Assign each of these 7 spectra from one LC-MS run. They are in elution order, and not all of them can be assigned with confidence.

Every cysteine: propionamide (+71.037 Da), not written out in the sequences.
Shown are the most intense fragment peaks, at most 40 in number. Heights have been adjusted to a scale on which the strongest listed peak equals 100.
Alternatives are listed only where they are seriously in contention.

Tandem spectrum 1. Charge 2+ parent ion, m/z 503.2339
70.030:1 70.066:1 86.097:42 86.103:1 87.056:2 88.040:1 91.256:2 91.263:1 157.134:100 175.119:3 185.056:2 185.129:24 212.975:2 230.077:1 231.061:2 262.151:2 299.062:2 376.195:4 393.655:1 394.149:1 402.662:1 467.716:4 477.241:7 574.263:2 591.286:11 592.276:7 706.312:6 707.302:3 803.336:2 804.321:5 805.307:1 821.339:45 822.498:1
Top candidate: AIN[+0.9840]DNTNSR [95%]
Mods: deamidation on N3 | Chemical formula: C38H64N14O18 | Calculated monoisotopic mass: 1004.4523 Da | Precursor error: +0.9 ppm | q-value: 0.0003 | Neutral mass: 1004.453 Da | Order taken from the database: none
Peak assignments: y1 at 175.119; y2 at 262.151; y3 at 376.195; y4 at 477.241; y5 at 591.286; y6 at 706.312; y7 at 821.339; y8^2 at 467.716; b2 at 185.129; y5-NH3 at 574.263; y7-H2O at 803.336; y7-NH3 at 804.321; y7-NH3^2 at 402.662; a2 at 157.134; int DN at 230.077; int N[+0.9840]D at 231.061; imm L/I at 86.097; imm N at 87.056; imm D at 88.040

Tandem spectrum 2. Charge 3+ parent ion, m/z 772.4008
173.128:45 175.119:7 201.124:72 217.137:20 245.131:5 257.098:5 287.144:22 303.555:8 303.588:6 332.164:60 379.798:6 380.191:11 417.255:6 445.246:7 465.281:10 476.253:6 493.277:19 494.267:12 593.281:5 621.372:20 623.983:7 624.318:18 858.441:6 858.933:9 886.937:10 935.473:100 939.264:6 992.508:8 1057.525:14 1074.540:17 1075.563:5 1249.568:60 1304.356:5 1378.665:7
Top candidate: TVMIPGPQLKPGEEYEELQR with an M+1 precursor [90%]
Mods: none | Chemical formula: C102H164N26O33S | Calculated monoisotopic mass: 2313.1675 Da | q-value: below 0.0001 | Neutral mass: 2314.181 Da (M+1 peak) | Order taken from the database: T1-V2, P7-K10, P11-Q19
Peak assignments: y1 at 175.119; y10 at 1249.568; y14^2 at 858.441; y15^2 at 886.937; y16^2 at 935.473; y18^2 at 1057.525; b2 at 201.124; b3 at 332.164; b4 at 445.246; a2 at 173.128; a4 at 417.255; int MI-CO at 217.137; int MI at 245.131; int PGPQ at 380.191; int PGPQL at 493.277; int PGPQLK at 621.372

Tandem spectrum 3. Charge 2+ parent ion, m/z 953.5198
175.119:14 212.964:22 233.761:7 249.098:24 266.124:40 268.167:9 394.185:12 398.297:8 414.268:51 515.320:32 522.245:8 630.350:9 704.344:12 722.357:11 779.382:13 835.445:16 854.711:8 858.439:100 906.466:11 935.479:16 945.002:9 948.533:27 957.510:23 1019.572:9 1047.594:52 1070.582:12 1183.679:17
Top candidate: HQQQSILLVPMDTPGIK with an M+1 precursor [99%]
Mods: none | Chemical formula: C84H141N23O25S | Calculated monoisotopic mass: 1904.0190 Da | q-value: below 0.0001 | Neutral mass: 1905.025 Da (M+1 peak) | Order taken from the database: H1-Q2, S5-I6, P10-M11, P14-K17
Peak assignments: y4 at 414.268; y5 at 515.320; y6 at 630.350; y8 at 858.439; y9 at 957.510; y10 at 1070.582; y11 at 1183.679; b2 at 266.124; b3 at 394.185; b4 at 522.245; b6 at 722.357; b7 at 835.445; b8 at 948.533; b9 at 1047.594; b2-NH3 at 249.098; b6-H2O at 704.344; int PGI at 268.167

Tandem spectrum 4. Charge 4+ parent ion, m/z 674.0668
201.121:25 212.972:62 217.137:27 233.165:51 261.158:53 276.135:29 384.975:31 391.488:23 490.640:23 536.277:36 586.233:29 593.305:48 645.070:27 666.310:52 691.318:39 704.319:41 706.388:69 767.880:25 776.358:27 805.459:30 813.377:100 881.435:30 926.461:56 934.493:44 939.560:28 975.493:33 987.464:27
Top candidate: AVEFQEAQAYAEDNSLLFMETSAK with an M+1 precursor [55%]; or other [45%]
Neutral mass: 2692.238 Da (M+1 peak)
Peak assignments: y6 at 666.310; y7 at 813.377; y8 at 926.461; b6 at 704.319; y2-NH3 at 201.121

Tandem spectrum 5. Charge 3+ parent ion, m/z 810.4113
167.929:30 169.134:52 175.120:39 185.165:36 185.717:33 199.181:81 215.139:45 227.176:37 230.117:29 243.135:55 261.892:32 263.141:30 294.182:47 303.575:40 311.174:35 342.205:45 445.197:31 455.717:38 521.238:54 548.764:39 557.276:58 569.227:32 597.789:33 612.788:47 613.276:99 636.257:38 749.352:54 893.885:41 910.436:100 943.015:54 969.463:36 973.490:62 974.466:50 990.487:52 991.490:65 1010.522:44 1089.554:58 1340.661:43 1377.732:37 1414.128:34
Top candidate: LESGHLPSM[+15.9949]QQLVQILDNEMK with an M+3 precursor [85%]; or other [15%]
Mods: oxidation on M9 | Chemical formula: C103H172N28O35S2 | Calculated monoisotopic mass: 2425.1981 Da | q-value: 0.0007 | Neutral mass: 2428.212 Da (M+3 peak) | Order taken from the database: L1-E2, S3-Q10, Q14-I15, E19-K21
Peak assignments: y4 at 521.238; y5 at 636.257; y6 at 749.352; y8 at 990.487; y9 at 1089.554; b2 at 243.135; b10^2 at 548.764; b11^2 at 612.788; b18^2 at 1010.522; a2 at 215.139; int ILD at 342.205; y8 iso1 at 991.490

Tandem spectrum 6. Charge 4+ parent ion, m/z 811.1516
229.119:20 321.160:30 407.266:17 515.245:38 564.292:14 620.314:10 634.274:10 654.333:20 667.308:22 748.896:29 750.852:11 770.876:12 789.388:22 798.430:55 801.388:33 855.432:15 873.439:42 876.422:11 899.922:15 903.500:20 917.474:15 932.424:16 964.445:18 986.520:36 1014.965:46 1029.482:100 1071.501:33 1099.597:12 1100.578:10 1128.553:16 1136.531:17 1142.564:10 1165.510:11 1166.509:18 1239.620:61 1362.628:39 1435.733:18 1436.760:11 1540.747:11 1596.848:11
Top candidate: LGISLEEMLLITEDALHPEPYSPEEICK with an M+1 precursor [90%]
Mods: only the fixed ones | Chemical formula: C144H230N32O48S2 | Calculated monoisotopic mass: 3239.5982 Da | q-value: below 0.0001 | Neutral mass: 3240.577 Da (M+1 peak) | Order taken from the database: L1-M8, D14-H17, P18-E19, P20-Y21, P23-I26, C27-K28
Peak assignments: y2 at 321.160; y6 at 789.388; y7 at 876.422; y9 at 1136.531; y11 at 1362.628; y15^2 at 899.922; y16^2 at 964.445; y17^2 at 1014.965; y18^2 at 1071.501; b8 at 873.439; b9 at 986.520; b10 at 1099.597; b8-H2O at 855.432

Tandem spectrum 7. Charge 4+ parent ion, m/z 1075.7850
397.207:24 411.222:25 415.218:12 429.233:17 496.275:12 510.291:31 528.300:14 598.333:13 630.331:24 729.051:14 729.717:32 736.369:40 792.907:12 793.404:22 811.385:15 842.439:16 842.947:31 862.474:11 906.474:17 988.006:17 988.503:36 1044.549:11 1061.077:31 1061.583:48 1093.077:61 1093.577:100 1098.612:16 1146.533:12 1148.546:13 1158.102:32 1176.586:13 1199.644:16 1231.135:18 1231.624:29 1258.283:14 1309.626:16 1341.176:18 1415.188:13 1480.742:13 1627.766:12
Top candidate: VIDTVPLGEVAEDMFGYFEPLYQVIPDM[+15.9949]PRPPETFLR with an M+3 precursor [80%]; or other [20%]
Neutral mass: 4299.111 Da (M+3 peak)
Peak assignments: y10^2 at 630.331; y12^2 at 736.369; y13^2 at 792.907; y14^2 at 842.439; y15^2 at 906.474; y16^2 at 988.006; y17^2 at 1044.549; y18^2 at 1093.077; y18^3 at 729.051; y20^2 at 1231.135; y22^2 at 1341.176; b4 at 429.233; b5 at 528.300; y10-CH4SO^2 at 598.333; y18-CH4SO^2 at 1061.077; b4-H2O at 411.222; b5-H2O at 510.291; int PLGE at 397.207; int PLGEV at 496.275; y13^2 iso1 at 793.404; y14^2 iso1 at 842.947; y16^2 iso1 at 988.503; y18-CH4SO^2 iso1 at 1061.583; y18^2 iso1 at 1093.577

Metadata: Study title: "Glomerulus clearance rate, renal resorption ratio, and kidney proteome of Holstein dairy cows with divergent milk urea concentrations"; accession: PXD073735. The biological source of the sample is Bos taurus. Conditions of this sample: strain: German Holstein; material: kidney cortex and medulla; medium: total mixed ration, 15% crude protein. enzyme=trypsin. Spectrometer: Q Exactive HF.